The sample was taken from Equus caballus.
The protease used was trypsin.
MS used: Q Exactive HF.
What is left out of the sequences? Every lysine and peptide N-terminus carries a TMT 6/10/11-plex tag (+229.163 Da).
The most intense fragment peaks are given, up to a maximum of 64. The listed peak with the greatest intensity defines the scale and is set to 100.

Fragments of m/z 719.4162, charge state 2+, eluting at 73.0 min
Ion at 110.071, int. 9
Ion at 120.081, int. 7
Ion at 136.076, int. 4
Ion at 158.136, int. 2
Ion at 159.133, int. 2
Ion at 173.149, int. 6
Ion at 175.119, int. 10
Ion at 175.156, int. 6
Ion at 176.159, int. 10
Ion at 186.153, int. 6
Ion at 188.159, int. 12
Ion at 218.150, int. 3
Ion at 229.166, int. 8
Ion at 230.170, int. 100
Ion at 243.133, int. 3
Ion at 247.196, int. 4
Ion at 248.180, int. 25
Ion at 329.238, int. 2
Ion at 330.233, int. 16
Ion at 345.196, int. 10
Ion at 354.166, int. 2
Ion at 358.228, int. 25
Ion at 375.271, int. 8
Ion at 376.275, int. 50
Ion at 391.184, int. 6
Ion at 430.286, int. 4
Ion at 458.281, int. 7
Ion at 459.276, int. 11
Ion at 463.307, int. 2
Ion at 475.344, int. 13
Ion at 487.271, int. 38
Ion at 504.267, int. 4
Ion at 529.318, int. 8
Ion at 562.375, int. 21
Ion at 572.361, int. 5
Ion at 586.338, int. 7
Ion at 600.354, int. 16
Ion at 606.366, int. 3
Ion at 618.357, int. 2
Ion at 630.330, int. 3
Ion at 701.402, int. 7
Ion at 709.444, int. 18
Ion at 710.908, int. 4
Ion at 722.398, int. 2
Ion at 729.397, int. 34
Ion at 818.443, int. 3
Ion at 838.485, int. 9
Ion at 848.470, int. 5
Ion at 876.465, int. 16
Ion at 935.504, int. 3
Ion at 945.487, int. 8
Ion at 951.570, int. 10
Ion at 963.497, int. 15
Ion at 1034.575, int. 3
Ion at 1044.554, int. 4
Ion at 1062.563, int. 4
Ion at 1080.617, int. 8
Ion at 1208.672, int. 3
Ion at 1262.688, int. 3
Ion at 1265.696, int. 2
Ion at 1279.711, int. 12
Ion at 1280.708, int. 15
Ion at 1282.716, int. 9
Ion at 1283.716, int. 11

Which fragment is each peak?
376.28 y1 +K, 475.34 y2 +V, 562.38 y3 +S, 709.44 y4 +F, 838.49 y5 +E, 951.57 y6 +L, 1080.62 y7 +E, 358.23 b1 +Q, 487.27 b2 +E, 600.35 b3 +L, 729.40 b4 +E, 876.47 b5 +F, 963.50 b6 +S, 1062.56 b7 +V, 945.49 b6-H2O, 1044.55 b7-H2O, 330.23 a1, 459.28 a2, 572.36 a3, 701.40 a4, 848.47 a5, 935.50 a6, 1034.58 a7, 710.91 p-NH3++, 243.13 internal EL, 120.08 immonium F, 230.17 tag ion

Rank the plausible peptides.
QELEFSVK - 0.99